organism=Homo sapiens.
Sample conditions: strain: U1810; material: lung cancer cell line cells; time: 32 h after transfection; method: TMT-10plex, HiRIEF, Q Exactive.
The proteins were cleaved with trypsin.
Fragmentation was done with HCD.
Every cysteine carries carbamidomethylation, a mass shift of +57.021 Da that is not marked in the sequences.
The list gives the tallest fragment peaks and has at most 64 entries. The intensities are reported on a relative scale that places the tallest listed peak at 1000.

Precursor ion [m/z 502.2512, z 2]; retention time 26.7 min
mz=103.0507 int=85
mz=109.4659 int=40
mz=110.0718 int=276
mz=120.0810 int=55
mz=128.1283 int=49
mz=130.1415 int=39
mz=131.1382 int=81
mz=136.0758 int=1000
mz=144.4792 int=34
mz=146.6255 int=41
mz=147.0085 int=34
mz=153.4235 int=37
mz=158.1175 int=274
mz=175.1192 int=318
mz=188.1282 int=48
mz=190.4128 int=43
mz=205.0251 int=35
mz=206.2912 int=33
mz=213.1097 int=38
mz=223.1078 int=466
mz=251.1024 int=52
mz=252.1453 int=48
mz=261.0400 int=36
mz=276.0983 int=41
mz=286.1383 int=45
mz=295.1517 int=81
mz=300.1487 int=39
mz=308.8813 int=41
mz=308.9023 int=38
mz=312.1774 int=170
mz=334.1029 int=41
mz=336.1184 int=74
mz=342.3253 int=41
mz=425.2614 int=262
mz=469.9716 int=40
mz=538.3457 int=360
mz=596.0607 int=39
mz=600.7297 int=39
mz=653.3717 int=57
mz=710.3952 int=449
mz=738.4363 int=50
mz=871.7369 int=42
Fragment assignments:
103.0507 → a1
110.0718 → H immonium
136.0758 → Y immonium
175.1192 → y1
276.0983 → b2-H2O
286.1383 → internal GDI
295.1517 → y2-NH3
312.1774 → y2
336.1184 → internal YGD
425.2614 → y3
538.3457 → y4
653.3717 → y5
710.3952 → y6
Sequence: [Carbamyl]-SYGDILHR
Reliability: 99%
Modifications: carbamylation on the N-terminus; Chemical formula: C43H66N14O14; Calculated mass: 1002.4883 Da; Precursor mass error: -0.4 ppm; Intensity explained: 63%; Organism: Homo sapiens